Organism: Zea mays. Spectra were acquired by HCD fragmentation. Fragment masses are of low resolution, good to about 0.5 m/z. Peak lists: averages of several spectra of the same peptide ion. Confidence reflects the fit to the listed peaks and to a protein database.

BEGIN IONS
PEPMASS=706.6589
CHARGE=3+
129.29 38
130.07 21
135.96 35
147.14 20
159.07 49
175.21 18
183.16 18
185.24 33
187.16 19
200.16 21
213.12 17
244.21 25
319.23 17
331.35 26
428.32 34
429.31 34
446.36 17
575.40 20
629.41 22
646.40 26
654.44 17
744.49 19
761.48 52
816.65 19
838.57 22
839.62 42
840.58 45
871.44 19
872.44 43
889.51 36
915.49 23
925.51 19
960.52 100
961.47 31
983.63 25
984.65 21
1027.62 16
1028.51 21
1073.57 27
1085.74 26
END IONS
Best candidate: GNWGTATDELIAQDAEDSPK, very strong, 99%
Modifications: none
Monoisotopic mass: 2116.9549 Da
Explained intensity: 48%
Cleavages seen: 10 of 19
Fragment ions:
- 147.14: y1
- 244.21: y2
- 331.35: y3
- 446.36: y4
- 575.40: y5
- 646.40: y6
- 761.48: y7
- 889.51: y8
- 960.52: y9
- 1073.57: y10
- 428.32: y4-H2O
- 629.41: y6-NH3
- 871.44: y8-H2O
- 915.49: b9-NH3
- 1028.51: b10-NH3
- 159.07: imm. W
- 961.47: y9 isotope